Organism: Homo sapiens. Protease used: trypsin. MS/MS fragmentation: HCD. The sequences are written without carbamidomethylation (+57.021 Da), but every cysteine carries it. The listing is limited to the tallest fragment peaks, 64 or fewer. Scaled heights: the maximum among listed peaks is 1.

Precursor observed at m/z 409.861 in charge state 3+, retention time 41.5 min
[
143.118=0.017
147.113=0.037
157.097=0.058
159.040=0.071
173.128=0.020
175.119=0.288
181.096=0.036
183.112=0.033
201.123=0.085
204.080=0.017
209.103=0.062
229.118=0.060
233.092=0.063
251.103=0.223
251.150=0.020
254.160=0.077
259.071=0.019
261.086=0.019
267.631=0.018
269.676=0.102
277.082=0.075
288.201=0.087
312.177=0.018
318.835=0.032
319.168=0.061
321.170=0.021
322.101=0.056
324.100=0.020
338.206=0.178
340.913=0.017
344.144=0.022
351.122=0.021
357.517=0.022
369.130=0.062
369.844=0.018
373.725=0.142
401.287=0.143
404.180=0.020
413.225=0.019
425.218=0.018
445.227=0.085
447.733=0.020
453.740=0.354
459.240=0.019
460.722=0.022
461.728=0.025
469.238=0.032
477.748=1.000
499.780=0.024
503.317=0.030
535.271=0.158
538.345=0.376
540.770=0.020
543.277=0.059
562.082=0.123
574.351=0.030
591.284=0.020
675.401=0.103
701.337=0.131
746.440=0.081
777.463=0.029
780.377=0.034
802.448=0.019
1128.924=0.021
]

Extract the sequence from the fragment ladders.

Precursor: m/z 409.861; charge: 3+; neutral mass: 1226.561 Da.

y series from the C-terminal end, starting value H2O + H+ (19.018):
y1 175.119: +156.101 = R
y2 288.201: +113.082 = L/I
y3 401.287: +113.086 = L/I
y4 538.345: +137.058 = H
y5 675.401: +137.056 = H
y6 746.440: +71.039 = A
Whole peptide (MH+) minus the last y ion: 481.13 = a gap that this step does not resolve

b series read N-terminus first; origin at a proton (1.007):
b1 159.040: +158.033 = D with the terminal +43.01
b2 322.101: +163.061 = Y

Given the precursor mass, the b ion at 322.101 and the y ion at 746.440 break bonds that are 160.03 apart: C(+57.02)

The assignment is (carb)-DYCAHHLIR, and calculation gives its mass as 1226.561 Da. Telling L from I takes more than these masses.

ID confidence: 99%
Interpreted peaks: 159.040 -> b1; 175.119 -> y1; 209.103 -> internal-AH; 251.150 -> internal-HL; 269.676 -> y4^2+; 288.201 -> y2; 322.101 -> b2; 324.100 -> internal-YC; 338.206 -> y5^2+; 369.130 -> internal-CAH; 373.725 -> y6^2+; 401.287 -> y3; 445.227 -> y7-NH3^2+; 453.740 -> y7^2+; 535.271 -> y8^2+; 538.345 -> y4; 675.401 -> y5; 746.440 -> y6